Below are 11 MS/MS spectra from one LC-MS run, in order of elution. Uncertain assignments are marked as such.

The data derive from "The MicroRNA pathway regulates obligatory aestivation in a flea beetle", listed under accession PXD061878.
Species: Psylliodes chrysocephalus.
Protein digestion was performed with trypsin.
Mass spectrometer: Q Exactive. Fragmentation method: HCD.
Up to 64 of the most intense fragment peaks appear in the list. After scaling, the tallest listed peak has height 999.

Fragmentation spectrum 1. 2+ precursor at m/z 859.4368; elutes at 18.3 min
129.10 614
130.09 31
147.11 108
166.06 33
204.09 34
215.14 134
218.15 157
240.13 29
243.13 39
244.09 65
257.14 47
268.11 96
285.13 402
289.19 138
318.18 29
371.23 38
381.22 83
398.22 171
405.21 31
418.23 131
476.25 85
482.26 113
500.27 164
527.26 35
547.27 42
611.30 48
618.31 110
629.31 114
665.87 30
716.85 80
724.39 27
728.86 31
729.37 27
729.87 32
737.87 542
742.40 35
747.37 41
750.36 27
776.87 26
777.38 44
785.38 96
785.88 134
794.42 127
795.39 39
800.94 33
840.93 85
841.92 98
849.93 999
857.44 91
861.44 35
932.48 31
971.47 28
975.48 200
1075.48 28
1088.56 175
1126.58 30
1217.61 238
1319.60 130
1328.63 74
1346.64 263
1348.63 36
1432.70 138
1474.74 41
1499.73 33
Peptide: EIKEEIDNKAEEAAK as its M+1 isotope [99%]
Bond coverage: 14 of 14
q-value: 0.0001
Order taken from the database: none
Peak identities: prec-H2O(2+) (849.93), y1-H2O (129.10), y13(2+) (737.87), y12 (1346.64), y11 (1217.61), y9 (975.48), y10 (1088.56), b4 (500.27), y2 (218.15), y3 (289.19), a2 (215.14), b14(2+) (785.88), y4 (418.23), y14(2+) (794.42), b5 (629.31), b4-H2O (482.26), y6 (618.31), y1 (147.11), b7 (857.44), y12-H2O (1328.63), b5-H2O (611.30), b14-NH3(2+) (777.38), y5 (547.27), y13 (1474.74), b2 (243.13), b3 (371.23), b6 (742.40), b13 (1499.73), y13-H2O(2+) (728.86), y1-NH3 (130.09), b8 (971.47), y7-NH3 (729.37), b13(2+) (750.36), b6-H2O (724.39), b14-H2O(2+) (776.87)

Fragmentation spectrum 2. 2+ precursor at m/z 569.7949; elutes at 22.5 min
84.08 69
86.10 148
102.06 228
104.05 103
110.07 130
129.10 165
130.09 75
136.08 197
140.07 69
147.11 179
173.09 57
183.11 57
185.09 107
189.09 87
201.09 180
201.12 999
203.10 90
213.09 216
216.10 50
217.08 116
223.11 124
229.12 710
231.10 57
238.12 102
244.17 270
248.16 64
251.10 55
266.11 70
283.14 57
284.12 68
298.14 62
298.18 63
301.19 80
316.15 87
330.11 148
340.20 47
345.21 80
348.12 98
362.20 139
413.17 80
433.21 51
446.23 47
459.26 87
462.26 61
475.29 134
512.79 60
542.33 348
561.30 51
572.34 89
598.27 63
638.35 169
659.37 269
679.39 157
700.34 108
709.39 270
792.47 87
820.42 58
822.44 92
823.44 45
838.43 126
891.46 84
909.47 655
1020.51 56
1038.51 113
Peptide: VESYSLNTPK as its M+1 isotope [99%]
Bond coverage: 9 of 9
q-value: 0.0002
Order taken from the database: none
Peak identities: a2 (201.12), b2 (229.12), y8 (909.47), y2 (244.17), y6 (659.37), immonium E (102.06), immonium Y (136.08), y1 (147.11), y1-H2O (129.10), immonium L/I (86.10), internal SY-CO (223.11), internal ES (217.08), y9 (1038.51), y7 (822.44), y5 (572.34), y4 (459.26), internal ES-CO (189.09), b3 (316.15), y8-H2O (891.46), y3 (345.21), y1-NH3 (130.09), immonium K-NH3 (84.08), b3-H2O (298.14), internal SY (251.10), internal NT (216.10), y8-H2O(2+) (446.23)

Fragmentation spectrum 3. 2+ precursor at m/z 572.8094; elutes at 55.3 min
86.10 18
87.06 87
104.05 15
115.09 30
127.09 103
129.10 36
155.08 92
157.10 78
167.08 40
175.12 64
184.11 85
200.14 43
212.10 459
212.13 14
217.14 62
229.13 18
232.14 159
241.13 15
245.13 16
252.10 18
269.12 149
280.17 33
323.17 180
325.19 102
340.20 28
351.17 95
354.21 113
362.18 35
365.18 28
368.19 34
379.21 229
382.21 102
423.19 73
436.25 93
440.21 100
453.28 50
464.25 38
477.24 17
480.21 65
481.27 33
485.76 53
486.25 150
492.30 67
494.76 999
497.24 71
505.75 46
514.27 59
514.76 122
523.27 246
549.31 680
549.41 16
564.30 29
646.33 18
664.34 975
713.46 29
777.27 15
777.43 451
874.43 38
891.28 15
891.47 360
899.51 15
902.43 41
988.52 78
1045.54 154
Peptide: VGPNLN[Deamidated]GLFGR [99%]
Mass error: +0.5 ppm
Bond coverage: 10 of 10
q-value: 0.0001
Order taken from the database: none
Peak identities: y9(2+) (494.76), y6 (664.34), y5 (549.31), internal PN (212.10), y7 (777.43), y8 (891.47), y10(2+) (523.27), y3 (379.21), y2 (232.14), y10 (1045.54), y9-NH3(2+) (486.25), internal GPN (269.12), y10-NH3(2+) (514.76), internal GP-CO (127.09), internal PNL (325.19), internal GPNL (382.21), internal PNLN[Deamidated] (440.21), b4-NH3 (351.17), internal GP (155.08), immonium N (87.06), internal PN-CO (184.11), y9 (988.52), b2 (157.10), internal PNLN[Deamidated]G (497.24), y4 (492.30), y1 (175.12), a5 (453.28), y8-NH3 (874.43), b5-NH3 (464.25), a2 (129.10), y3-NH3 (362.18), b4 (368.19), b5 (481.27), prec-NH3(2+) (564.30), a4 (340.20), immonium L/I (86.10)

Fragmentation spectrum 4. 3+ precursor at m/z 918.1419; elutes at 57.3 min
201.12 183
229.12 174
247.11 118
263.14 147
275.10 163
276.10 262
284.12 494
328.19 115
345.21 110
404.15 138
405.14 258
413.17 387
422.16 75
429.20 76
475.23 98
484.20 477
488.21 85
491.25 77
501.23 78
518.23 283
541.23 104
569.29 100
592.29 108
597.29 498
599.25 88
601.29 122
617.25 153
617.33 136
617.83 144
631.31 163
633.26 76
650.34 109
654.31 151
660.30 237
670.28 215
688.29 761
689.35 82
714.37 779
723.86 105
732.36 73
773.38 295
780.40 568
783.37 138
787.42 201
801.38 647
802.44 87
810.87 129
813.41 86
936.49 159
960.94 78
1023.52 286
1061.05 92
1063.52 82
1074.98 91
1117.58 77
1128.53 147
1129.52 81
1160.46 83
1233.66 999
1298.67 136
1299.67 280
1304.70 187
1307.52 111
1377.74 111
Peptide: M[Oxidation]QELITVEGTTNLAPISGVPEEHIR as its M+2 isotope [75%]; M[Oxidation]QELITVEGTTN[Deamidated]LAPISGVPEEHIR as its M+1 isotope [10%]
Peak identities, taking the likeliest candidate: y11 (1233.66), y6 (780.40), y9 (1023.52), b4 (518.23), b2 (276.10), b3 (405.14), y12 (1304.70), b5 (631.31), y8 (936.49), y11(2+) iso1 (617.83), y11(2+) (617.33), b7-H2O (813.41), b6 (732.36)

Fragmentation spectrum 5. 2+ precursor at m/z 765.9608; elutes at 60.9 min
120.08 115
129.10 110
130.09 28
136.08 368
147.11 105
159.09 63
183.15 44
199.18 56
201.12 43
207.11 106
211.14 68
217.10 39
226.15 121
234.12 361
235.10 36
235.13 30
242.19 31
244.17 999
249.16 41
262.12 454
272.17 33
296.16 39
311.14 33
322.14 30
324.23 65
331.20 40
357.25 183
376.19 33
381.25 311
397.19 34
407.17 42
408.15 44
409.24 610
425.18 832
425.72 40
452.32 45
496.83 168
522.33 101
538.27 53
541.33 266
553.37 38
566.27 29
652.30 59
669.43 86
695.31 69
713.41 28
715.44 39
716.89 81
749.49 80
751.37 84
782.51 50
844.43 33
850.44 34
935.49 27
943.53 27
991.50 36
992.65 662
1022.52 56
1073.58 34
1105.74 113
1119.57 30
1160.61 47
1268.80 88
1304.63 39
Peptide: NFYLPLLKPLSPK as its M+1 isotope [99%]
Bond coverage: 9 of 12
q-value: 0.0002
Order taken from the database: N1-F2, P5-L6, P9-L10
Peak identities: y2 (244.17), b3 (425.18), y9 (992.65), b2 (262.12), immonium Y (136.08), a2 (234.12), y5 (541.33), y9(2+) (496.83), y2-H2O (226.15), immonium F (120.08), y10 (1105.74), y1-H2O (129.10), y1 (147.11), y11 (1268.80), y6 (669.43), internal LP (211.14), internal LPL (324.23), b4 (538.27), y7 (782.51), internal PLLK (452.32), internal LP-CO (183.15), b3-NH3 (408.15), internal LS (201.12), b3-H2O (407.17), y3 (331.20), y10(2+) (553.37), a3 (397.19), internal FY (311.14), internal LK (242.19), y1-NH3 (130.09)

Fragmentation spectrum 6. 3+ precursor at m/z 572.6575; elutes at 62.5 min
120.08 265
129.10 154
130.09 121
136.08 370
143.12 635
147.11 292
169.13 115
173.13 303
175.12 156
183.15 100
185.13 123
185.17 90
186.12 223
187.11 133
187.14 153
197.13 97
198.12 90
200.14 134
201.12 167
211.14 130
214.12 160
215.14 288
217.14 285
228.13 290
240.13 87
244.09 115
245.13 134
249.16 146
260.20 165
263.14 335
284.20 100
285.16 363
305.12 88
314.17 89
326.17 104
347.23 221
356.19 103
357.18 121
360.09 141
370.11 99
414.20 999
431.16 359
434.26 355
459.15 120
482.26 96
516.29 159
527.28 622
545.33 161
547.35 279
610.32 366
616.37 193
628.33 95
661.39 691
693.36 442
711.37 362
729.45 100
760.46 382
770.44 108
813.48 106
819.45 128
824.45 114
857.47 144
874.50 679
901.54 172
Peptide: [Carbamidomethyl]-INELTTINVNLSSIK [75%]
Peak identities: b3 (414.20), y6 (661.39), y8 (874.50), a1 (143.12), b4 (527.28), y7 (760.46), b5-H2O (610.32), b2 (285.16), b6-H2O (711.37), y4 (434.26), internal LS-CO (173.13), y1 (147.11), internal IN (228.13), internal LT (215.14), y5 (547.35), internal NV-CO (186.12), y3 (347.23), internal LS (201.12), y2 (260.20), internal NV (214.12), y1-H2O (129.10), internal LT-CO (187.14), y8-NH3 (857.47), internal IN-CO (200.14), internal NEL (357.18), y1-NH3 (130.09), internal NE (244.09), b7-H2O (824.45), internal LT-H2O (197.13), b5 (628.33)

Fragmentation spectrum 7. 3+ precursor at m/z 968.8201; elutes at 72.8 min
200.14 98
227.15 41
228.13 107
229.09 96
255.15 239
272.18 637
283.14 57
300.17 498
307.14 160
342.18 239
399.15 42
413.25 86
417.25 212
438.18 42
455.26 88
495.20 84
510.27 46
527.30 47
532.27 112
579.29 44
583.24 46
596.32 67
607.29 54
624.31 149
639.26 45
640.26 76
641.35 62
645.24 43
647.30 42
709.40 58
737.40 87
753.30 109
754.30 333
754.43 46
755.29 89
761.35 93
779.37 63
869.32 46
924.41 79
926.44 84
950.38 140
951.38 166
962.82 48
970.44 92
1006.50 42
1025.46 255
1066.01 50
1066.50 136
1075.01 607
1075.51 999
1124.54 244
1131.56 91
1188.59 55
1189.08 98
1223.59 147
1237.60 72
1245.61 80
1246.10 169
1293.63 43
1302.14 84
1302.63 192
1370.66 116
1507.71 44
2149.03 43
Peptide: WLLNNLPITDTNHFVVTYNDDGNVK as its M+2 isotope [98%]
Bond coverage: 14 of 24
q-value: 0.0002
Order taken from the database: W1-L2, P7-N12, G22-K25
Peak identities: y19(2+) iso1 (1075.51), a2 (272.18), y19(2+) (1075.01), b2 (300.17), y9 (1025.46), internal LNN (342.18), y4 (417.25), y23(2+) iso1 (1302.63), y22(2+) iso1 (1246.10), b5-NH3 (624.31), y11 (1223.59), y19-NH3(2+) (1066.50), y12 (1370.66), y5 (532.27), internal LN (228.13), internal NN (229.09), y7 (761.35), y20(2+) (1131.56), internal LLNN (455.26), b6-NH3 (737.40), b3 (413.25), y23(2+) (1302.14), y22(2+) (1245.61), y8 (924.41), b5 (641.35), y21(2+) (1188.59), y19-H2O(2+) (1066.01), b4 (527.30), b4-NH3 (510.27), b6 (754.43), y13 (1507.71), y23-NH3(2+) (1293.63), y19 (2149.03), y6 (647.30)

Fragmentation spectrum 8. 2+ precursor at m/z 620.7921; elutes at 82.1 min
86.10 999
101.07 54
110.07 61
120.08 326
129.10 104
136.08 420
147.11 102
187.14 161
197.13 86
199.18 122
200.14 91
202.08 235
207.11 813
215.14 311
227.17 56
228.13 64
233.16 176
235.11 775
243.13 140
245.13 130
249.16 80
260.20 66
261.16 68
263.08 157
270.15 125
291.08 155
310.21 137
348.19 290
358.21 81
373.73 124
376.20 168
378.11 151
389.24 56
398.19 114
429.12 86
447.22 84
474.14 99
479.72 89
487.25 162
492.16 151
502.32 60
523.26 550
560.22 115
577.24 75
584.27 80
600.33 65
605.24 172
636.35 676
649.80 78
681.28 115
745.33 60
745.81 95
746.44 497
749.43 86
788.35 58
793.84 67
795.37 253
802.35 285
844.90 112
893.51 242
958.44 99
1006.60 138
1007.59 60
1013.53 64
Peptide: C[Pyro-carbamidomethyl]FSNILFNSR [75%]
Peak identities: immonium L/I (86.10), y5 (636.35), y4 (523.26), immonium F (120.08), b5 (605.24), y3 (376.20), a2 (263.08), b2 (291.08), b3 (378.11), b4 (492.16), b4-H2O (474.14), y6 (749.43), a5 (577.24)

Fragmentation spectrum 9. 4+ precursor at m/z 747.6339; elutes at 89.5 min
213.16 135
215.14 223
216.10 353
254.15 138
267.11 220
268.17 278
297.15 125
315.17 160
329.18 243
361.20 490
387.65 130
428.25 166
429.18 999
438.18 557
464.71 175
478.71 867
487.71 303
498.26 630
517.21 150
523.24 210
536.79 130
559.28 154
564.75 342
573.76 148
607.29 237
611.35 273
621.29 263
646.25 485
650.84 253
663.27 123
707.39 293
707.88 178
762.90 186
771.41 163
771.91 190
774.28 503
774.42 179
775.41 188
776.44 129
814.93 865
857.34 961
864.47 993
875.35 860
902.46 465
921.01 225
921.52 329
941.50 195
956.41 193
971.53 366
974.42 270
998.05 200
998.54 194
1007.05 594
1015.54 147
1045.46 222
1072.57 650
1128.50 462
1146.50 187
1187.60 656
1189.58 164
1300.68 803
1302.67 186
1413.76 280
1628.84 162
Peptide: HEYSEQTVATIVSQILDGLQYLHWR as its M+1 isotope [99%]
Bond coverage: 20 of 24
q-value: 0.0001
Order taken from the database: H1-E2, Y3-S4, Q20-Y21, W24-R25
Peak identities: b7-H2O(2+) (429.18), y14(2+) (864.47), b7-H2O (857.34), b8-H2O(2+) (478.71), y13(2+) (814.93), b7 (875.35), y10 (1300.68), y9 (1187.60), y8 (1072.57), y3 (498.26), y17(2+) (1007.05), b7(2+) (438.18), y2 (361.20), b5 (646.25), y6 (902.46), b10-H2O (1128.50), y16(2+) (971.53), internal SQ (216.10), b10-H2O(2+) (564.75), y15(2+) iso1 (921.52), b8(2+) (487.71), y11(2+) (707.39), y11 (1413.76), y4 (611.35), b8 (974.42), b11-H2O(2+) (621.29), y10(2+) (650.84), internal QTV (329.18), y15(2+) (921.01), internal TI (215.14), b9 (1045.46), b2 (267.11), b9(2+) (523.24), y17-H2O(2+) (998.05), b8-H2O (956.41), y12(2+) iso1 (771.91), b10 (1146.50), y12-NH3(2+) (762.90), internal IVSQ (428.25), y12(2+) (771.41), y13 (1628.84), internal VSQ (315.17), b4 (517.21), b10(2+) (573.76), y7 (1015.54), internal IV (213.16), b6(2+) (387.65), y8(2+) (536.79), internal VSQ-H2O (297.15)

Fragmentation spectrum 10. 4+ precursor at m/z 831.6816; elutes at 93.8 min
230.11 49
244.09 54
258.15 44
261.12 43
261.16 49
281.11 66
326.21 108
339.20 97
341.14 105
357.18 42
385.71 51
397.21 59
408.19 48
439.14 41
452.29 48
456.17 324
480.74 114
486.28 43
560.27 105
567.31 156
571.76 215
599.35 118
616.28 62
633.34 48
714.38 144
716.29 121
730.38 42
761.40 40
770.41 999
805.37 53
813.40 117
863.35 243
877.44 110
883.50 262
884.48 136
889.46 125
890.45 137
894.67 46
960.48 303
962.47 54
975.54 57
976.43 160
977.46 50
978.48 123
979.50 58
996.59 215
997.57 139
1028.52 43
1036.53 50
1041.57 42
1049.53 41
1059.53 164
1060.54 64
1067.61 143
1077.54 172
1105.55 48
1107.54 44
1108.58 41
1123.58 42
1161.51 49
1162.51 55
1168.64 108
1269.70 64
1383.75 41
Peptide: FPQLLDYTVPNEDPYFLTTALIPLYSYK as its M+2 isotope [95%]
Bond coverage: 14 of 27
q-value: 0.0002
Order taken from the database: F1-L4, P10-L17, P23-L24, S26-K28
Peak identities: y6 (770.41), internal PNED (456.17), b8-H2O (960.48), y7 (883.50), y8 (996.59), b9 (1077.54), internal PQLLD (567.31), b6 (714.38), y9 (1067.61), b8 (978.48), internal PNEDPY (716.29), b5 (599.35), b7 (877.44), y10 (1168.64), internal PNE (341.14), y4 (560.27), internal PQL (339.20), y11 (1269.70), b9-NH3 (1060.54), y3 (397.21), internal NE (244.09), y6(2+) (385.71), internal FL (261.16), internal PQLL (452.29), internal PYF (408.19), internal PY (261.12), b4 (486.28), internal PQLLDY (730.38)

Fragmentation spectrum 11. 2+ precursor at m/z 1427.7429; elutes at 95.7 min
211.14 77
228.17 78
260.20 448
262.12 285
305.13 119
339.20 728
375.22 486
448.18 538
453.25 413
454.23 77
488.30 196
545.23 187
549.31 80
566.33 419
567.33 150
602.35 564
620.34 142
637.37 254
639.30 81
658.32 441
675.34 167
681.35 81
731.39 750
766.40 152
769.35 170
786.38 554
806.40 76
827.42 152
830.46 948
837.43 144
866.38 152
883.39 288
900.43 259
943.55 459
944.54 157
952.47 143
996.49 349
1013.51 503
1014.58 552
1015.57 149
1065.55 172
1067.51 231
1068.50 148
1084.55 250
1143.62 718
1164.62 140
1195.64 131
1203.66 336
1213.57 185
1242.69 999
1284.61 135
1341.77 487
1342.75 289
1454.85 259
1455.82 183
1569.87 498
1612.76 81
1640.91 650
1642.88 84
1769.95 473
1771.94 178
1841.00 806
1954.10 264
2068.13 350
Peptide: FNADPLQNLAEADLVVEAIVENIDIK as its M+1 isotope [99%]
Bond coverage: 22 of 25
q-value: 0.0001
Order taken from the database: F1-N2, A3-D4, I25-K26
Peak identities: y11 (1242.69), y7 (830.46), y17 (1841.00), y6 (731.39), internal PLQ (339.20), y10 (1143.62), y15 (1640.91), y5 (602.35), b7 (786.38), y9 (1014.58), b4 (448.18), b9 (1013.51), y14 (1569.87), y12 (1341.77), y3 (375.22), y16 (1769.95), y8 (943.55), y2 (260.20), b6 (658.32), internal PLQNL (566.33), internal PLQN (453.25), y19 (2068.13), b9-NH3 (996.49), y22(2+) (1203.66), b8-NH3 (883.39), b2 (262.12), y18 (1954.10), y13 (1454.85), b8 (900.43), internal PLQNLA (637.37), b10 (1084.55), b10-NH3 (1067.51), y4 (488.30), b5 (545.23), b11 (1213.57), b7-NH3 (769.35), b12 (1284.61), internal PL (211.14)